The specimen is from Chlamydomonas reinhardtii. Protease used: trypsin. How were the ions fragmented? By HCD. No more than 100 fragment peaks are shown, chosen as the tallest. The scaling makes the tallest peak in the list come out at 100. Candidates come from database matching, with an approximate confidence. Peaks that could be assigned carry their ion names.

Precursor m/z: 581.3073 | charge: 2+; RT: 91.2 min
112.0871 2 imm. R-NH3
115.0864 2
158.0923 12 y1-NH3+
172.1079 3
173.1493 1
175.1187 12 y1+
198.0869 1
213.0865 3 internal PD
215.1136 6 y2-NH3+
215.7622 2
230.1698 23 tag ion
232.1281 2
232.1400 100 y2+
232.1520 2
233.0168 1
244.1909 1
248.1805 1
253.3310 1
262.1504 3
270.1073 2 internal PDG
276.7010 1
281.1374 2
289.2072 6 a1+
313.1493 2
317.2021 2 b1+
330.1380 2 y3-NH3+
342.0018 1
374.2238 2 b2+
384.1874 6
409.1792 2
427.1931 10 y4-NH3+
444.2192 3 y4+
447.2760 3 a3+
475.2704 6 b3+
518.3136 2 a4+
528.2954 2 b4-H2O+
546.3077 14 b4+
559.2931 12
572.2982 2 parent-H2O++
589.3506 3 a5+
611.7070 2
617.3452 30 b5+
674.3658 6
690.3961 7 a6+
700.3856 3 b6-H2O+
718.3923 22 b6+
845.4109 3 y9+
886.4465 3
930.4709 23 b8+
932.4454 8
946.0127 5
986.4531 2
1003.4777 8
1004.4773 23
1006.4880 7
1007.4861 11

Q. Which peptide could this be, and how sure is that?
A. [+229.1629]-SGTAATPDGR - very strong, 99%

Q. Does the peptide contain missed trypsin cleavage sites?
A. No missed cleavages.

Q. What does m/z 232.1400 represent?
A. The annotation at m/z 232.1400 is y2+, which stands for the last 2 residues (GR), charge 1+.